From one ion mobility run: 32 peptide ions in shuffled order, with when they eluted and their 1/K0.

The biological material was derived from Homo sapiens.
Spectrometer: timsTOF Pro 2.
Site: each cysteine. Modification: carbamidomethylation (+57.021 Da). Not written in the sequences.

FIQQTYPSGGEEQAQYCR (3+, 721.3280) RT 51.5 min; 1/K0 = 0.920
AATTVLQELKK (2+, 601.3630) RT 47.1 min; 1/K0 = 0.970
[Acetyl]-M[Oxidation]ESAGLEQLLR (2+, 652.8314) RT 83.0 min; 1/K0 = 1.022
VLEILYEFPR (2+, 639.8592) RT 87.9 min; 1/K0 = 1.000
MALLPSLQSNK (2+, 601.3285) RT 67.2 min; 1/K0 = 0.942
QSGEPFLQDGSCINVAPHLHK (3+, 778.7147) RT 61.7 min; 1/K0 = 1.007
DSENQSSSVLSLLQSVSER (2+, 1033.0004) RT 94.0 min; 1/K0 = 1.206
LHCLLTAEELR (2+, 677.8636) RT 56.5 min; 1/K0 = 1.020
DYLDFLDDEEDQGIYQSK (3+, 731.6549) RT 89.2 min; 1/K0 = 0.941
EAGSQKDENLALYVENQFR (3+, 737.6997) RT 75.1 min; 1/K0 = 1.005
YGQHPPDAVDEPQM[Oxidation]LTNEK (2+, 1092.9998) RT 48.0 min; 1/K0 = 1.201
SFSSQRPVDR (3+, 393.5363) RT 30.5 min; 1/K0 = 0.738
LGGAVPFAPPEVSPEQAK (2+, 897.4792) RT 72.1 min; 1/K0 = 1.130
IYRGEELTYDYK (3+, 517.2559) RT 47.9 min; 1/K0 = 0.818
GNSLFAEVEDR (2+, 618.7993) RT 62.0 min; 1/K0 = 0.971
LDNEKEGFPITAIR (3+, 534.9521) RT 60.9 min; 1/K0 = 0.838
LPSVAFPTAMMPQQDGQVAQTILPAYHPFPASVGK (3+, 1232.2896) RT 97.5 min; 1/K0 = 1.197
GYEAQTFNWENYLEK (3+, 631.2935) RT 82.5 min; 1/K0 = 0.857
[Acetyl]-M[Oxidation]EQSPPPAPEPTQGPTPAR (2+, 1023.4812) RT 52.6 min; 1/K0 = 1.172
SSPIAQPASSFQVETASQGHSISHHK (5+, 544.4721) RT 47.2 min; 1/K0 = 0.891
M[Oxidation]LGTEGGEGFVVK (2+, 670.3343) RT 55.9 min; 1/K0 = 0.991
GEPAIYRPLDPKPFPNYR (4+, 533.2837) RT 61.8 min; 1/K0 = 0.888
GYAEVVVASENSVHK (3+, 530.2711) RT 51.1 min; 1/K0 = 0.889
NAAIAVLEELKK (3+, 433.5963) RT 67.1 min; 1/K0 = 0.808
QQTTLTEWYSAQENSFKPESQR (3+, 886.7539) RT 67.9 min; 1/K0 = 1.007
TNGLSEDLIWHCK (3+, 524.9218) RT 61.8 min; 1/K0 = 0.840
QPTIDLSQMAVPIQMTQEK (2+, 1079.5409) RT 86.4 min; 1/K0 = 1.219
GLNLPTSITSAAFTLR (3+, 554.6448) RT 91.0 min; 1/K0 = 0.891
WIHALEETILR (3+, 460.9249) RT 72.5 min; 1/K0 = 0.800
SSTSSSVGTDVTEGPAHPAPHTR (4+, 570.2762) RT 33.9 min; 1/K0 = 0.889
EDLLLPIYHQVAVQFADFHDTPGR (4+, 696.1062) RT 96.0 min; 1/K0 = 0.965
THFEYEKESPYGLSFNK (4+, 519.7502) RT 57.3 min; 1/K0 = 0.863